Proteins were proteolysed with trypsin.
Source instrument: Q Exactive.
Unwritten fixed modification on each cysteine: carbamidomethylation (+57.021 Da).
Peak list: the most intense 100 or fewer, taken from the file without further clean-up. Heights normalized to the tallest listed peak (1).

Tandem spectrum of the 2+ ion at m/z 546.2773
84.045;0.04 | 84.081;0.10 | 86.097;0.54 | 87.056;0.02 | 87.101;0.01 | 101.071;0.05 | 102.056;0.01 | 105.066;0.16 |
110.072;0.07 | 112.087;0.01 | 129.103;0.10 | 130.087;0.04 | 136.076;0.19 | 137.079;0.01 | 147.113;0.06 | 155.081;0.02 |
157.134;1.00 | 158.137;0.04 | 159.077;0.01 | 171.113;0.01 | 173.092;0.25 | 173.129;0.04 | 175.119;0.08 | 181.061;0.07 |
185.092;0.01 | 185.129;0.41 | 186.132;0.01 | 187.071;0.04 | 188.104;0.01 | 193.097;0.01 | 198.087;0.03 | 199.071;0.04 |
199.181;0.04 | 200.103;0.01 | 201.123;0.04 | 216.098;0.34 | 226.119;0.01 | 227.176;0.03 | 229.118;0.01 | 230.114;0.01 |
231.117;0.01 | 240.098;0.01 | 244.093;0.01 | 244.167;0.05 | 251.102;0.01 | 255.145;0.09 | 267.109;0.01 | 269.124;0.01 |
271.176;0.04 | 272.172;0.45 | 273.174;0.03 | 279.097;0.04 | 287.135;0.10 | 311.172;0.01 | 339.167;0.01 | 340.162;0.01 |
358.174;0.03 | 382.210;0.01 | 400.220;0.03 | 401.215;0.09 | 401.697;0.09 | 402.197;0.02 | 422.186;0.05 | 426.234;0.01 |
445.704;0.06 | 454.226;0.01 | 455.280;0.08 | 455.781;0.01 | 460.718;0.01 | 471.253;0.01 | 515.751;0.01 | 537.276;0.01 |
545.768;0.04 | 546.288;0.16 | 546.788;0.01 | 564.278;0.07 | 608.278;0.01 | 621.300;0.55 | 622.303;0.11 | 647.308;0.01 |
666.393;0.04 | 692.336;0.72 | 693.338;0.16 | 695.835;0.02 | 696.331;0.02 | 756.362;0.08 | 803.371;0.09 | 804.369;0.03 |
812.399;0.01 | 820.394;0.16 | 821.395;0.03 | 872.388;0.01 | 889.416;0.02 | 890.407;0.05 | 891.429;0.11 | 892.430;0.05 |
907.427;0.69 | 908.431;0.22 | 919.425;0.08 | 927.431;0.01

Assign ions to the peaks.
175.119,y1
272.172,y2
401.215,y3
564.278,y4
621.300,y5
692.336,y6
907.427,y8
185.129,b2
400.220,b4
471.253,b5
255.145,y2-NH3
401.697,y7-H2O²⁺
889.416,y8-H2O
890.407,y8-NH3
445.704,y8-NH3²⁺
382.210,b4-H2O
157.134,a2
244.167,a3
537.276,precursor-H2O²⁺
173.129,IS-CO internal
188.104,SQ-CO internal
198.087,SQ-H2O internal
200.103,QA internal
201.123,IS internal
216.098,SQ internal
269.124,SQA-H2O internal
287.135,SQA internal
84.045,Imm-E-H2O
86.097,Imm-L/I
101.071,Imm-Q
102.056,Imm-E
112.087,Imm-R-NH3
136.076,Imm-Y
87.101,Imm-L/I M+1
137.079,Imm-Y M+1
158.137,a2 M+1
186.132,b2 M+1
273.174,y2 M+1
402.197,y7-H2O²⁺ M+1
622.303,y5 M+1
693.338,y6 M+1
908.431,y8 M+1

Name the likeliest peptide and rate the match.
AISQAGYEPR
Estimated confidence: high, 99%
Other contenders: none found

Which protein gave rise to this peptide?
Heavy metal translocating P-type ATPase (F7D13_05000, A0ABX6EG93, Methylocystis rosea), residues 135 to 144 (not unique: other genes encoding it, 1).

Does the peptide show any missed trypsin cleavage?
The peptide contains none.

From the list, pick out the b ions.
b2, b4 and b5.